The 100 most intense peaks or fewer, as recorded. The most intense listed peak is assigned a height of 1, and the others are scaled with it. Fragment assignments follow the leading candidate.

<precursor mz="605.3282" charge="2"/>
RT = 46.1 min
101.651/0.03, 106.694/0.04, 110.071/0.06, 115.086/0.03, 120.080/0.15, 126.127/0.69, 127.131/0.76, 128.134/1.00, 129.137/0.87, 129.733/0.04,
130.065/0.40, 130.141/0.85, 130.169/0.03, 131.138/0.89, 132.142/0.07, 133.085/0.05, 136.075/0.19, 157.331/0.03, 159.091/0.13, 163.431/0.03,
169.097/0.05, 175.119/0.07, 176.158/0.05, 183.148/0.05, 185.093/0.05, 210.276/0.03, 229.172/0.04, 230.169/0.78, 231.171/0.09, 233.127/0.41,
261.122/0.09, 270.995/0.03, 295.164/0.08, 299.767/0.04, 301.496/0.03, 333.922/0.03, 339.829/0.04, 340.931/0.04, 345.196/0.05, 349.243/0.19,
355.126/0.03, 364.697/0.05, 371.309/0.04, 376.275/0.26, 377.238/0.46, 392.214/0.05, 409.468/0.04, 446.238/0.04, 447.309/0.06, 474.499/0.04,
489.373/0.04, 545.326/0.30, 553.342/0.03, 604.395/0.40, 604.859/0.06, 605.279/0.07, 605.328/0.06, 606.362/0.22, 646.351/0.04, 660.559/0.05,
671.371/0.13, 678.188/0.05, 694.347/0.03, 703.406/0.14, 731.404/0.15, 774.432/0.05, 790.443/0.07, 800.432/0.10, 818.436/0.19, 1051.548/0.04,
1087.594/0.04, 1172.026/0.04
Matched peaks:
| m/z | ion |
|---|---|
| 295.164 | y2 |
| 392.214 | y3 |
| 377.238 | b1 |
| 545.326 | b3 |
| 731.404 | b4 |
| 818.436 | b5 |
| 800.432 | b5-H2O |
| 349.243 | a1 |
| 703.406 | a4 |
| 790.443 | a5 |
| 605.328 | p(2+) |
| 120.080 | imm F |
| 136.075 | imm Y |
| 159.091 | imm W |
| 230.169 | whole tag |
| 126.127 | reporter ion |
| 127.131 | reporter ion |
| 128.134 | reporter ion |
| 129.137 | reporter ion |
| 130.141 | reporter ion |
| 131.138 | reporter ion |
| 132.142 | reporter ion isotope |
| 231.171 | whole tag isotope |
Rank 1: [TMT6plex]-FPAWSPYL
Confidence in the match: fairly confident
Modified residues: a TMT 6/10/11-plex tag on the N-terminus | Formula: C59[13C]4H85N10[15N]O13 | Explained intensity: 69% | Bond coverage: 5 of 7 | Precursor neutral mass: 1208.642 Da

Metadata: A single TMT-labelled proteomics run of an Erwinia sample, apparently testing acquisition settings (Top10 HCD, isolation width 2, stepped collision energy 45, 60 min gradient). The protease here was trypsin. Tandem mass spectra were obtained by HCD.